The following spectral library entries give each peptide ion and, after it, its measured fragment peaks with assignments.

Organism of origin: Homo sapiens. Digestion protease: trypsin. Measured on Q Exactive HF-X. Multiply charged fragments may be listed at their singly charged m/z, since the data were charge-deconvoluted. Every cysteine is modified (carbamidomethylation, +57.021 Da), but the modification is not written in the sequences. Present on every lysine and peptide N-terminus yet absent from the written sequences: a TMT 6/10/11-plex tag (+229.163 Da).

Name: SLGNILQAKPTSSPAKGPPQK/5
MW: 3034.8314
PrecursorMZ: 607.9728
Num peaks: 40
101.071 4 immonium Q
110.071 6
230.171 68 cleaved tag
248.181 6
313.244 4
317.203 8 b1
330.271 4
376.276 11 y1
386.261 7
429.303 11 int(AK)
430.287 7 b2
457.298 4
487.309 15 b3
504.335 4 y2
540.336 5
573.357 13 a4
601.353 100 b4
601.388 11 y3
670.447 5 int(LQAK)
686.441 16 a5
698.441 16 y4
714.436 47 b5
755.462 18 y5
1113.718 24
1123.689 5
1280.812 34 y8
1367.845 8 y9
1383.877 10 b9
1454.877 12 y10
1495.850 8
1555.926 4 y11
1652.975 41 y12
1925.148 5
2010.238 12 y13
2036.191 8
2051.211 5
2081.272 20 y14
2191.308 16 y15-H2O
2209.333 37 y15
2322.417 12 y16
Estimated probability: 99%